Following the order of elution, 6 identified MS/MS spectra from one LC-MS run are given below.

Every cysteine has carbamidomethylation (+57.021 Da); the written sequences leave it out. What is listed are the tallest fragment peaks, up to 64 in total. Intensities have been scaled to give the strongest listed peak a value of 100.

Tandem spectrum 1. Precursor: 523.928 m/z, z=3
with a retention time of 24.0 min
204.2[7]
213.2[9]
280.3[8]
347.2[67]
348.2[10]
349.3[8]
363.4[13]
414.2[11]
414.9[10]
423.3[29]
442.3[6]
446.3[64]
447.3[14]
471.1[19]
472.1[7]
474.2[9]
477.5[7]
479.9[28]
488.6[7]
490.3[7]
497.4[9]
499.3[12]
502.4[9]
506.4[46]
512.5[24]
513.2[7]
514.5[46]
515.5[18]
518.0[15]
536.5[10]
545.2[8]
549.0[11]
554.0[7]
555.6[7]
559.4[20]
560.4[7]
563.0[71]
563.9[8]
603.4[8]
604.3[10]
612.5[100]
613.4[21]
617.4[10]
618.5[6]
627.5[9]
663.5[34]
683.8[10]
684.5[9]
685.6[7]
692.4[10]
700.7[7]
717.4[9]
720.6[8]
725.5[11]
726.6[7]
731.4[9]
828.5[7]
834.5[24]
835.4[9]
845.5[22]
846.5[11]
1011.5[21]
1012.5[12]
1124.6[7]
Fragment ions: 347.2 is y3 | 446.3 is y4 | 559.4 is y5 | 280.3 is y5++ | 663.5 is y13++ | 471.1 is b9++ | 1011.5 is b10 | 506.4 is b10++ | 1124.6 is b11 | 563.0 is b11++ | 612.5 is b12++ | 497.4 is b10-H2O++ | 554.0 is b11-H2O++ | 603.4 is b12-H2O++ | 518.0 is prec-H2O+++ | 447.3 is y4 isotope | 560.4 is y5 isotope | 1012.5 is b10 isotope
Best hit: MLGVHSEDAAIVGDR
Posterior probability: 90%
Monoisotopic mass: 1568.7617 Da; Explained intensity: 49%

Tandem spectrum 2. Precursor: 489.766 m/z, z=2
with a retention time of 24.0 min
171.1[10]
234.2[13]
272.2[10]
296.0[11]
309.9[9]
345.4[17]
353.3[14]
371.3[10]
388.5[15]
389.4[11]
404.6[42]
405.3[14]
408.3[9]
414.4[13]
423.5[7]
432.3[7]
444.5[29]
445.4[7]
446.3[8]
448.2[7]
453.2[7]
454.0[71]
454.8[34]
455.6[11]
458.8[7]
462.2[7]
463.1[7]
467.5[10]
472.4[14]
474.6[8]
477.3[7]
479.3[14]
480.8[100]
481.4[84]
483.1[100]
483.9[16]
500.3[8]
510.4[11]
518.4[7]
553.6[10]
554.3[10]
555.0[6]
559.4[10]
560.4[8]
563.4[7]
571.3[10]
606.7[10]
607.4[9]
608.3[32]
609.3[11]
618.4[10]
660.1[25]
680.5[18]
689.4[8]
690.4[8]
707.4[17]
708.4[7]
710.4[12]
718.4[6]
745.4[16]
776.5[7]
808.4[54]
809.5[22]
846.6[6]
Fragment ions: 408.3 is y3 | 479.3 is y4 | 608.3 is y5 | 707.4 is y6 | 808.4 is y7 | 404.6 is y7++ | 171.1 is b2 | 272.2 is b3 | 371.3 is b4 | 500.3 is b5 | 571.3 is b6 | 718.4 is b7 | 462.2 is y4-NH3 | 689.4 is y6-H2O | 353.3 is b4-H2O | 480.8 is prec-H2O++ | 609.3 is y5 isotope | 708.4 is y6 isotope | 809.5 is y7 isotope
Best hit: GITVEAFNK
Posterior probability: 99%
Monoisotopic mass: 977.5182 Da; Explained intensity: 35%

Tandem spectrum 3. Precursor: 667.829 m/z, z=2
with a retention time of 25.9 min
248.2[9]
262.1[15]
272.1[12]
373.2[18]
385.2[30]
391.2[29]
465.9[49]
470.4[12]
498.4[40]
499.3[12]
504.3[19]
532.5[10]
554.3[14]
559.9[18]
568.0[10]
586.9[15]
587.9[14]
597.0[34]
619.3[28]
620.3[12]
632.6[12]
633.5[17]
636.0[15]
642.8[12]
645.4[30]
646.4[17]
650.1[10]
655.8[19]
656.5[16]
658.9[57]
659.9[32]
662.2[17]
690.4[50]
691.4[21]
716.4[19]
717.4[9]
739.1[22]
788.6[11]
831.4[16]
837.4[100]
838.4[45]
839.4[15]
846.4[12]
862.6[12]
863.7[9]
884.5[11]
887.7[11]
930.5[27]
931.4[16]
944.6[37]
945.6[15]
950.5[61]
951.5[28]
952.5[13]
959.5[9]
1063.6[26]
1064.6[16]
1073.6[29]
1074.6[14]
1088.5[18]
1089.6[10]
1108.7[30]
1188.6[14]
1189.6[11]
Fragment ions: 262.1 is y2 | 391.2 is y3 | 504.3 is y4 | 619.3 is y5 | 690.4 is y6 | 837.4 is y7 | 950.5 is y8 | 1063.6 is y9 | 532.5 is y9++ | 597.0 is y10++ | 272.1 is b3 | 385.2 is b4 | 498.4 is b5 | 645.4 is b6 | 716.4 is b7 | 831.4 is b8 | 944.6 is b9 | 1073.6 is b10 | 1188.6 is b11 | 373.2 is y3-H2O | 470.4 is a5 | 658.9 is prec-H2O++ | 499.3 is b5 isotope | 620.3 is y5 isotope | 691.4 is y6 isotope | 717.4 is b7 isotope | 838.4 is y7 isotope | 945.6 is b9 isotope | 951.5 is y8 isotope | 1064.6 is y9 isotope | 1074.6 is b10 isotope | 1189.6 is b11 isotope
Best hit: AAELIM[Oxidation]ADIEDK
Posterior probability: 99%
Monoisotopic mass: 1333.6435 Da; Explained intensity: 62%

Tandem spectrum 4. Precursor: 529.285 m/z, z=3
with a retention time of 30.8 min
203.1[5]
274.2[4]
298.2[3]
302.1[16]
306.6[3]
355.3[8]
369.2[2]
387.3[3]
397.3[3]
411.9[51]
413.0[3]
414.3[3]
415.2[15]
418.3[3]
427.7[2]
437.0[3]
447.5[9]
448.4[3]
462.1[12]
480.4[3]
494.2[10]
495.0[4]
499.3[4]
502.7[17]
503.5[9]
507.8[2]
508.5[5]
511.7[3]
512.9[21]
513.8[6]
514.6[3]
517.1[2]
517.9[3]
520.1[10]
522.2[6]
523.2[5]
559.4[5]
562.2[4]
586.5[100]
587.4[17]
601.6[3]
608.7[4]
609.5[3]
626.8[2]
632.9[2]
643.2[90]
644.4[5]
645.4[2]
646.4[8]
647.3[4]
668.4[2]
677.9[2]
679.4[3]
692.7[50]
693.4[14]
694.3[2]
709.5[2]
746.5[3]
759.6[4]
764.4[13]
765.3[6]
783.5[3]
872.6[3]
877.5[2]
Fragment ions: 418.3 is y4 | 355.3 is y7++ | 411.9 is y8++ | 447.5 is y9++ | 512.9 is y10++ | 586.5 is y11++ | 643.2 is y12++ | 692.7 is y13++ | 462.1 is y13+++ | 203.1 is b2 | 302.1 is b3 | 415.2 is b4 | 693.4 is b6 | 764.4 is b7 | 877.5 is b8 | 397.3 is b4-H2O | 274.2 is a3 | 694.3 is b6 isotope | 765.3 is b7 isotope
Best hit: SDVIFMALPHGIASK
Posterior probability: 99%
Monoisotopic mass: 1584.8334 Da; Explained intensity: 68%

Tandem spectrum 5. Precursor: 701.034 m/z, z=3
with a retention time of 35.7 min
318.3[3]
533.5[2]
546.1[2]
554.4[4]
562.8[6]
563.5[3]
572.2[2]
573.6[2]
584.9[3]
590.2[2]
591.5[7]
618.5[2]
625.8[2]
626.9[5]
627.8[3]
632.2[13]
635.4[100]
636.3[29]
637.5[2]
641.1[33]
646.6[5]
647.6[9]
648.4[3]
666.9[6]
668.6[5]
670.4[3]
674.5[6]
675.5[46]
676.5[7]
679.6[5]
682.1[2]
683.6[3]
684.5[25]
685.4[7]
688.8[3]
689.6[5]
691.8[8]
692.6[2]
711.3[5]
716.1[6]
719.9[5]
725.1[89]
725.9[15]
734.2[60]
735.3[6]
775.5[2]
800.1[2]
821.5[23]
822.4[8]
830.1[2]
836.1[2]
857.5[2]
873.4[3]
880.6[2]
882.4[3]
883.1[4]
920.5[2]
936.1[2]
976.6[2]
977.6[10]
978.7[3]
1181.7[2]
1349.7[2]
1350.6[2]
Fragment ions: 635.4 is y5 | 318.3 is y5++ | 821.5 is y7 | 920.5 is y8 | 977.6 is y9 | 546.1 is y10++ | 880.6 is b8 | 562.8 is b10++ | 1181.7 is b11 | 591.5 is b11++ | 641.1 is b12++ | 684.5 is b13++ | 1349.7 is b13-H2O | 675.5 is b13-H2O++ | 725.1 is b14-H2O++ | 734.2 is b14++ or y6 | 636.3 is y5 isotope | 978.7 is y9 isotope | 1350.6 is b13-H2O isotope
Best hit: GTIWHVADMLGVSVPTVYR
Posterior probability: 99%
Monoisotopic mass: 2100.0826 Da; Explained intensity: 70%

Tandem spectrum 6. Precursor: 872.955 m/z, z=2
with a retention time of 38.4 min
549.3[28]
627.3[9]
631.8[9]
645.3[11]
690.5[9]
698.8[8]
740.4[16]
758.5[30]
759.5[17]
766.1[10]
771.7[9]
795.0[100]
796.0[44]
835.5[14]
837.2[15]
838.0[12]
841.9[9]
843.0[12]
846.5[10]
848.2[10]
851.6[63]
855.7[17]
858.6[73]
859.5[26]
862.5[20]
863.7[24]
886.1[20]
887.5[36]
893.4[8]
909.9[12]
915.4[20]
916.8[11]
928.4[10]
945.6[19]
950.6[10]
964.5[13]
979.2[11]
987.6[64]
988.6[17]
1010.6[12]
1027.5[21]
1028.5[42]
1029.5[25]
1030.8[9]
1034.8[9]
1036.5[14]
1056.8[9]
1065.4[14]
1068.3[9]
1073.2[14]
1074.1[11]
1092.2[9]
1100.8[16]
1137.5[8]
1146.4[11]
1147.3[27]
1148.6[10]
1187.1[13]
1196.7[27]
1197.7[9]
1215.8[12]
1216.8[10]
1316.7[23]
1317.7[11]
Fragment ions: 549.3 is y4 | 858.6 is y7 | 987.6 is y8 | 1100.8 is y9 | 1215.8 is y10 | 1316.7 is y11 | 645.3 is b6 | 758.5 is b7 | 887.5 is b8 | 1196.7 is b11 | 740.4 is b7-H2O | 759.5 is b7 isotope | 859.5 is y7 isotope | 988.6 is y8 isotope | 1216.8 is y10 isotope | 1317.7 is y11 isotope
Best hit: SDILTDIEPLVCEIK
Posterior probability: 99%
Monoisotopic mass: 1743.8965 Da; Explained intensity: 34%

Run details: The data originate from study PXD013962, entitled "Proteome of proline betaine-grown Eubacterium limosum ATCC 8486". The sample was obtained from Eubacterium limosum. The study asks which enzymes let the human gut acetogen Eubacterium limosum demethylate proline betaine to N-methyl proline. Cells grown on defined medium with proline betaine were profiled by proteomics, and the proteomes were compared with lactate-grown cells to find the proline betaine:tetrahydrofolate methyltransferase system. Experimental condition: strain: ATCC 8486; material: cells; medium: defined medium with 50 mM proline betaine; treatment: growth substrate proline betaine. Enzyme used for proteolysis: trypsin. Measurements were performed with Orbitrap Fusion as the instrument. MS2 resolution: low (0.5 m/z tolerance).